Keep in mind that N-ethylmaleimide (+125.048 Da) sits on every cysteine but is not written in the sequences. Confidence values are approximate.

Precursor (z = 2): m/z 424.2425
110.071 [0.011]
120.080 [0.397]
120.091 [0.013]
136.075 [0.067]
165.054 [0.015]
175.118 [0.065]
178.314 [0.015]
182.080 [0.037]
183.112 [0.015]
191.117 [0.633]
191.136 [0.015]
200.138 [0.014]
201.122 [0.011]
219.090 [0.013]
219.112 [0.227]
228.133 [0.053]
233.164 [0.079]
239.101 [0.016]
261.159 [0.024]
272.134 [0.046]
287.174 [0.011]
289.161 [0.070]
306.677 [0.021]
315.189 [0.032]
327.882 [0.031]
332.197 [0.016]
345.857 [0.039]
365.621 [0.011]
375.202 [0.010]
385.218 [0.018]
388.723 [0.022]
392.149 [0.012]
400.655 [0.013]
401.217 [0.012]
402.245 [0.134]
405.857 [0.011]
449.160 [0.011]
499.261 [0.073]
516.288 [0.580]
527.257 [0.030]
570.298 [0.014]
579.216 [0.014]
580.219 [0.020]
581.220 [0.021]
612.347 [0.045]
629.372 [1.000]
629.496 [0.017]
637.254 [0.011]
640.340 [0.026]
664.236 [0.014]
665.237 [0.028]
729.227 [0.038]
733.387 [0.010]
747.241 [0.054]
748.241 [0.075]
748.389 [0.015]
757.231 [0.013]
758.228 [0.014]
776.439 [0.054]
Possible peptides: {"AFLNINR": 0.99}
Formula: C38H62N12O10
Theoretical neutral mass: 846.4712 Da
Bond coverage: 6 of 6
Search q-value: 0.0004
Observed mass: 846.470 Da
Peak assignments: immonium F 120.08, y(1) 175.12, a(2) 191.12, internal-LN-CO 200.14, b(2) 219.11, internal-LN 228.13, internal-FL-CO 233.16, internal-FL 261.16, y(2)-NH3 272.13, y(2) 289.16, y(5)-NH3++ 306.68, y(5)++ 315.19, b(3) 332.20, internal-FLN 375.20, y(3)-NH3 385.22, y(6)++ 388.72, y(3) 402.25, y(4)-NH3 499.26, y(4) 516.29, y(5)-NH3 612.35, y(5) 629.37, y(6) 776.44

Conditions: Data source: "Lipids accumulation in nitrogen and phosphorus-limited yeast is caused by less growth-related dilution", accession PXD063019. Organisms in this study: Yarrowia lipolytica and Rhodotorula toruloides. Sample conditions: strain: IFO0880; material: cells; method: label-free data-dependent acquisition, Orbitrap Fusion Lumos. Proteins were cut into peptides with trypsin. The fragments were produced by HCD.